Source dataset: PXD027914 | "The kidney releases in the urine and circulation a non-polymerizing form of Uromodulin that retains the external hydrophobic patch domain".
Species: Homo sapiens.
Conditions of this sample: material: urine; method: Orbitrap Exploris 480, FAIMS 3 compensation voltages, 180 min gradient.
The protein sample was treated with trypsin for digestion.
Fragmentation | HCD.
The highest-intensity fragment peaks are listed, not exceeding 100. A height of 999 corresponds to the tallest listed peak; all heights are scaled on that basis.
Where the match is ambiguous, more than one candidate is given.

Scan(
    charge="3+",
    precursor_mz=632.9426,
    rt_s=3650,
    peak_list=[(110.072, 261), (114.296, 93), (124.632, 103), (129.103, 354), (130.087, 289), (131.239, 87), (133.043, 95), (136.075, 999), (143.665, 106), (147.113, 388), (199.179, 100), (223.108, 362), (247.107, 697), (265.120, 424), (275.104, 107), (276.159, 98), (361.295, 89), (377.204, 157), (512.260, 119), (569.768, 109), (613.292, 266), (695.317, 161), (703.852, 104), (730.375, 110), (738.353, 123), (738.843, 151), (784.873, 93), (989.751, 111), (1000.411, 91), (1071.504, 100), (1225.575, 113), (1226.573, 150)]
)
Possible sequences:
1. EYESYSDFERN(+0.98)VTEK (highly likely)
Calculated mass: 1895.8061 Da
Error: -0.1 ppm
Share of listed intensity explained: 56%
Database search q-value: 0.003
Protein match: Complement component C8 beta chain (C8B, P07358)
Position in protein: 233-247
Neutral mass: 1895.806 Da
Stretches of unproven order: E1-Y5, F8-V12
Interpreted peaks:
y1-H2O	129.103
y1-NH3	130.087
immonium Y	136.075
y1	147.113
a2	265.120
b2-H2O	275.104
y2	276.159
y3	377.204
y8++	512.260
y9++	569.768
y10++	613.292
y6-NH3	730.375
y10	1225.575
y10 isotope	1226.573